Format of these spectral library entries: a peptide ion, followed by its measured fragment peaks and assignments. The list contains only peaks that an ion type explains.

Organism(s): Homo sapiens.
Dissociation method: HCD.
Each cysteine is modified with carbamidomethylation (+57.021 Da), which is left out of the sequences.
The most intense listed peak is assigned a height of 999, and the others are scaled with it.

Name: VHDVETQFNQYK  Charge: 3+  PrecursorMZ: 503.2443
110.071 (130) imm(H)
120.081 (487) imm(F)
129.102 (108) y1-H2O
130.086 (94) y1-NH3
136.076 (99) imm(Y)
147.113 (132) y1
212.102 (57) TQ-H2O internal
230.113 (93) TQ internal
237.135 (365) b2
243.110 (128) NQ internal
253.093 (119) HD internal
262.118 (94) FN internal
310.175 (275) y2
332.158 (123) b6-H2O²⁺
334.150 (90) b3-H2O
341.167 (73) b6²⁺
352.161 (583) b3
390.177 (170) QFN internal
405.198 (80) b7²⁺
421.208 (173) y3-NH3
423.233 (129) a4
438.236 (122) y3
451.230 (461) b4
481.203 (111) HDVE internal
534.266 (84) y4-H2O
535.250 (140) y4-NH3
552.277 (543) y4
580.272 (613) b5
663.309 (287) b6-H2O
681.323 (180) b6
699.345 (999) y5
791.365 (108) b7-H2O
809.383 (155) b7
810.377 (302) y6-NH3
827.402 (75) y6
Match confidence: 99%

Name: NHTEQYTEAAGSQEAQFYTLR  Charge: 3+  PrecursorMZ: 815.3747
136.076 (219) imm(Y)
175.119 (248) y1
200.103 (82) AQ internal
213.087 (72) TE-H2O internal
216.098 (127) SQ internal
231.097 (107) TE internal
235.082 (80) b2-NH3
252.109 (250) b2
258.107 (145) EQ internal
273.119 (68) GSQ internal
288.203 (179) y2
302.135 (72) TEA internal
311.135 (86) QEA-H2O internal
329.146 (70) QEA internal
353.157 (83) b3
389.251 (504) y3
402.162 (65) GSQE internal
428.683 (330) b7-H2O²⁺
437.688 (127) b7²⁺
482.201 (106) b4
493.204 (487) b8-H2O²⁺
502.208 (231) b8²⁺
528.724 (142) b9-H2O²⁺
529.218 (84) b9-NH3²⁺
537.729 (341) b9²⁺
552.314 (577) y4
569.287 (100) y9-H2O²⁺
573.247 (75) b10²⁺
601.757 (70) b11²⁺
610.258 (372) b5
699.383 (776) y5
745.325 (81) a6
773.323 (406) b6
827.440 (567) y6
856.356 (282) b7-H2O
874.366 (135) b7
881.449 (77) y7-NH3
898.477 (999) y7
985.403 (149) b8-H2O
1003.408 (415) b8
1010.497 (64) y8-NH3
1027.521 (874) y8
1056.440 (62) b9-H2O
1057.423 (75) b9-NH3
1074.447 (397) b9
1127.473 (72) b10-H2O
1128.460 (81) b10-NH3
1138.548 (104) y9-NH3
1145.486 (372) b10
1155.583 (284) y9
1202.513 (142) b11
1242.610 (204) y10
1271.539 (62) b12-H2O
1282.613 (106) y11-NH3
1289.545 (81) b12
1299.633 (492) y11
1370.678 (143) y12
Match confidence: 99%